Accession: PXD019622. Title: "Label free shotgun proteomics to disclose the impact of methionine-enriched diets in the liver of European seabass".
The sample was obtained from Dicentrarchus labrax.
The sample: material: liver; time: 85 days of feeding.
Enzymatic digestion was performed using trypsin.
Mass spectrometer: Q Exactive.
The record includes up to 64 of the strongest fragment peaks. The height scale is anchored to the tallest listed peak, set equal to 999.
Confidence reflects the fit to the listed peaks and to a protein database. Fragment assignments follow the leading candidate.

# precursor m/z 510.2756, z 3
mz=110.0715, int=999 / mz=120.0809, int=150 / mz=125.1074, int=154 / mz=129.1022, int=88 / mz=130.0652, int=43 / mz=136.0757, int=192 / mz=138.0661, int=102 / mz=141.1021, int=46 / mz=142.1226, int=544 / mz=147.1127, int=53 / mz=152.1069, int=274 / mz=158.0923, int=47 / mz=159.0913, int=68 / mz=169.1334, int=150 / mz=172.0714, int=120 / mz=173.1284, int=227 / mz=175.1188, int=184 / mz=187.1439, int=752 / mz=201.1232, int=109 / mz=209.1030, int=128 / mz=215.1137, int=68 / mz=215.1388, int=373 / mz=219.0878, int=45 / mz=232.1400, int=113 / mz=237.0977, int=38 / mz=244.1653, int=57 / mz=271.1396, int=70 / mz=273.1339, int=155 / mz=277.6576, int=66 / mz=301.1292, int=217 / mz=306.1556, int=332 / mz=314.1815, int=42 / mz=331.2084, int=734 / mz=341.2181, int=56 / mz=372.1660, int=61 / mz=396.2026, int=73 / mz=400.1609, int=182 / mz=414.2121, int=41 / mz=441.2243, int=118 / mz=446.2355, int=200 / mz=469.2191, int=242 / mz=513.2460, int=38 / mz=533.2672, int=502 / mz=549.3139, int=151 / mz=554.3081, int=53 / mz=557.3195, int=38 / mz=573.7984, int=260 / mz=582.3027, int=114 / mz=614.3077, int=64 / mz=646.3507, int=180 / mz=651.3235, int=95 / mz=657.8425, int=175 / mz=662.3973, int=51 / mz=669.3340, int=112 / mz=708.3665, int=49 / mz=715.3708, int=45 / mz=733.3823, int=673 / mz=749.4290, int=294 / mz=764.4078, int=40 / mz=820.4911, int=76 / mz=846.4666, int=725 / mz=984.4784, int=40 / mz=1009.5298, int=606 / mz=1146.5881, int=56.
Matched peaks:
| m/z | ion |
|---|---|
| 175.1188 | y1 +R |
| 232.1400 | y2 +G |
| 331.2084 | y3 +V |
| 446.2355 | y4 +D |
| 533.2672 | y5 +S |
| 646.3507 | y6 +L |
| 733.3823 | y7 +S |
| 846.4666 | y8 +L |
| 1009.5298 | y9 +Y |
| 1146.5881 | y10 +H |
| 573.7984 | y10^2+ |
| 657.8425 | y12^2+ +PA |
| 708.3665 | y13^2+ +T |
| 215.1388 | b2 +LT |
| 158.0923 | y1-17 |
| 215.1137 | y2-17 |
| 314.1815 | y3-17 |
| 715.3708 | y7-18 |
| 187.1439 | a2 |
| 173.1284 | int. LS-28 |
| 201.1232 | int. LS |
| 209.1030 | int. AH |
| 273.1339 | int. HY-28 |
| 301.1292 | int. HY |
| 306.1556 | int. PAH |
| 372.1660 | int. AHY |
| 414.2121 | int. HYL |
| 469.2191 | int. PAHY |
| 582.3027 | int. PAHYL |
| 669.3340 | int. PAHYLS |
| 110.0715 | imm H |
| 136.0757 | imm Y |
Peptide call: LTPAHYLSLSDVGR
Assignment confidence: confident, 99%
Next best: -
PTMs: none | Chemical formula: C68H109N19O21 | Error: +0.3 ppm | Backbone bonds with an ion: 12 of 13 | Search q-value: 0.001 | Observed mass: 1527.805 Da